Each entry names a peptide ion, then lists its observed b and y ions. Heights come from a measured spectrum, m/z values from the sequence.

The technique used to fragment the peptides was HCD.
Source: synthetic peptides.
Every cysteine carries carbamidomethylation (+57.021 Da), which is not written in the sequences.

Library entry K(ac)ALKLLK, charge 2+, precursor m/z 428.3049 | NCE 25
147.113 = 999 = y1
242.150 = 390 = b2
260.197 = 250 = y2
298.710 = 40 = b5++
343.252 = 10 = y6++
355.234 = 250 = b3
373.281 = 140 = y3
483.329 = 100 = b4
501.376 = 120 = y4
596.413 = 280 = b5
614.460 = 370 = y5
685.497 = 220 = y6
709.497 = 579 = b6

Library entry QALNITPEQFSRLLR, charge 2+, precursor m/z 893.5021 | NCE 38
175.119 = 999 = y1
200.103 = 855 = b2
288.203 = 111 = y2
313.187 = 655 = b3
401.287 = 166 = y3
427.230 = 411 = b4
460.277 = 200 = y7++
540.314 = 33 = b5
557.388 = 33 = y4
573.325 = 389 = y9++
623.849 = 166 = y10++
641.362 = 33 = b6
644.420 = 55 = y5
680.391 = 89 = y11++
737.412 = 122 = y12++
791.489 = 67 = y6
793.954 = 200 = y13++
829.473 = 122 = y14++
867.457 = 67 = b8
919.547 = 111 = y7
1048.590 = 44 = y8
1145.643 = 555 = y9
1246.690 = 222 = y10
1359.774 = 67 = y11
1385.717 = 55 = b12
1473.817 = 67 = y12
1498.801 = 33 = b13
1586.901 = 44 = y13
1611.885 = 67 = b14

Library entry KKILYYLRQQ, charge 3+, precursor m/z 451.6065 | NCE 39
129.102 = 519 = b2++
147.076 = 460 = y1
242.186 = 60 = b4++
257.197 = 130 = b2
275.135 = 120 = y2
370.281 = 140 = b3
405.250 = 80 = b6++
431.236 = 509 = y3
483.365 = 100 = b4
539.842 = 20 = b8++
544.320 = 999 = y4
646.429 = 90 = b5
707.383 = 649 = y5
809.492 = 30 = b6
870.447 = 100 = y6
983.531 = 20 = y7

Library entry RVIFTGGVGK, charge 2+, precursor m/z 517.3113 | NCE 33
147.113 = 280 = y1
204.134 = 999 = y2
256.177 = 20 = b2
303.203 = 100 = y3
309.192 = 10 = b5++
337.703 = 20 = b6++
360.224 = 60 = y4
366.214 = 50 = b7++
369.261 = 70 = b3
417.246 = 80 = y5
444.259 = 10 = b9++
516.329 = 100 = b4
518.293 = 70 = y6
617.377 = 80 = b5
665.362 = 70 = y7
674.398 = 100 = b6
731.420 = 909 = b7
778.446 = 40 = y8
830.488 = 579 = b8
877.514 = 50 = y9
887.510 = 440 = b9

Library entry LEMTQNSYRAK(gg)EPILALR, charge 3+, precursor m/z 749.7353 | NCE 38
175.119 = 609 = y1
243.134 = 899 = b2
288.203 = 70 = y2
359.240 = 80 = y3
472.324 = 180 = y4
640.893 = 90 = y10++
682.461 = 769 = y6
722.425 = 160 = y11++
765.941 = 300 = y12++
811.504 = 220 = y7
822.963 = 729 = y13++
886.992 = 639 = y14++
937.516 = 919 = y15++
1003.036 = 999 = y16++
1053.641 = 120 = y8
1067.557 = 300 = y17++
1124.679 = 210 = y9

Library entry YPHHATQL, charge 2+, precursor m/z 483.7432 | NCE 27
132.102 = 370 = y1
260.160 = 240 = y2
261.123 = 340 = b2
303.643 = 90 = b5++
353.685 = 340 = y6++
354.167 = 220 = b6++
361.208 = 130 = y3
398.182 = 150 = b3
402.212 = 739 = y7++
418.196 = 999 = b7++
535.241 = 190 = b4
569.304 = 120 = y5
606.278 = 270 = b5
706.363 = 370 = y6
707.326 = 579 = b6
803.416 = 360 = y7
835.385 = 380 = b7

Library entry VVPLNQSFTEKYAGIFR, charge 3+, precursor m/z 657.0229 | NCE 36
175.119 = 210 = y1
199.144 = 280 = b2
322.187 = 140 = y2
427.748 = 40 = y7++
435.271 = 20 = y3
492.293 = 420 = y4
542.793 = 40 = y9++
563.330 = 669 = y5
616.327 = 60 = y10++
659.843 = 130 = y11++
723.872 = 110 = y12++
726.393 = 999 = y6
780.894 = 460 = y13++
837.436 = 230 = y14++
854.488 = 410 = y7
885.962 = 220 = y15++
983.531 = 320 = y8
1084.579 = 430 = y9
1231.647 = 270 = y10
1318.679 = 370 = y11
1446.738 = 60 = y12
1560.781 = 60 = y13

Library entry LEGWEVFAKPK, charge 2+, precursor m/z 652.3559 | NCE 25
147.113 = 20 = y1
243.134 = 569 = b2
244.166 = 490 = y2
300.155 = 200 = b3
372.261 = 170 = y3
443.298 = 150 = y4
486.235 = 140 = b4
502.782 = 70 = y8++
531.293 = 999 = y9++
590.366 = 430 = y5
595.814 = 460 = y10++
615.277 = 130 = b5
689.434 = 400 = y6
714.346 = 100 = b6
818.477 = 619 = y7
861.414 = 60 = b7
932.451 = 100 = b8
1004.556 = 120 = y8
1060.546 = 100 = b9
1061.578 = 839 = y9
1190.620 = 90 = y10

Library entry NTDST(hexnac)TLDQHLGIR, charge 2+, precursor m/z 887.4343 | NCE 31
175.119 = 170 = y1
216.098 = 549 = b2
331.125 = 160 = b3
345.224 = 440 = y3
458.309 = 280 = y4
595.367 = 390 = y5
678.859 = 120 = y10++
723.426 = 999 = y6
838.453 = 739 = y7
951.537 = 609 = y8
1052.585 = 669 = y9
1356.712 = 120 = y10